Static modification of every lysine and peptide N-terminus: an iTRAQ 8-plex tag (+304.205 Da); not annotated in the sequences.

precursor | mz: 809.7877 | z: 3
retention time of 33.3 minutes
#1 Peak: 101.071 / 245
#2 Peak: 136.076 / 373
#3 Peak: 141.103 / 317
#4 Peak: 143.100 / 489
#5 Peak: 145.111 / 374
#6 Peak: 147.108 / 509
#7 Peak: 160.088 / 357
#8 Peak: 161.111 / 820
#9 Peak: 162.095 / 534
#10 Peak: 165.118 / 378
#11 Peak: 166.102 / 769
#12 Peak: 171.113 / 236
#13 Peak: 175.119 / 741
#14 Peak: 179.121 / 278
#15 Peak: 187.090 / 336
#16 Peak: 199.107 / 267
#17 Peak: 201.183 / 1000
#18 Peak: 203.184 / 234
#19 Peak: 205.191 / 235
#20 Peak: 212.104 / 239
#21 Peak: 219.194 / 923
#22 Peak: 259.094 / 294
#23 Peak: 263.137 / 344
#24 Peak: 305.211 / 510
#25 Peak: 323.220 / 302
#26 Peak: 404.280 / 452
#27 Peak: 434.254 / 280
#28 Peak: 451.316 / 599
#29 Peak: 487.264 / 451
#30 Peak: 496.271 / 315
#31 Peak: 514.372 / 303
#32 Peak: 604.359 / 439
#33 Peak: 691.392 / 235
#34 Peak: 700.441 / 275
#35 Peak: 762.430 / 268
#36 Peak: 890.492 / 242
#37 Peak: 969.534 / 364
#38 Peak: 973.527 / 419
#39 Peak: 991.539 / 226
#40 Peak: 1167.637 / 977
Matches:
1) EAVSAQTVAVPTPGDADLLIR (confidence 99%)
Modified residues: only the fixed ones | Formula: C99[13C]7H179N28[15N]O35 | Monoisotopic mass: 2426.3324 Da | Matched intensity: 33% | Bonds covered: 11 of 20 | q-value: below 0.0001 | Order taken from the database: A2-V3, V8-V10, P11-T12, P13-D15, A16-D17
What each peak is: 1167.637 -> y11, 175.119 -> y1, 305.211 -> whole tag, 604.359 -> b3, 973.527 -> b7-H2O, 969.534 -> y9, 514.372 -> y4, 434.254 -> b1, 700.441 -> y6, 762.430 -> b5, 101.071 -> imm Q, 890.492 -> b6, 691.392 -> b4, 991.539 -> b7

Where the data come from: Organism(s): Acanthochromis polyacanthus. Experimental condition: material: whole brain; time: juvenile, 5 weeks old; extract: protein, tryptic peptides, SCX fractionated; mixed channels: control and elevated CO2 (short-term, long-term, inter-generational) for sensitive and tolerant parental phenotypes. The enzyme used for digestion was trypsin. Instrument: Q Exactive HF.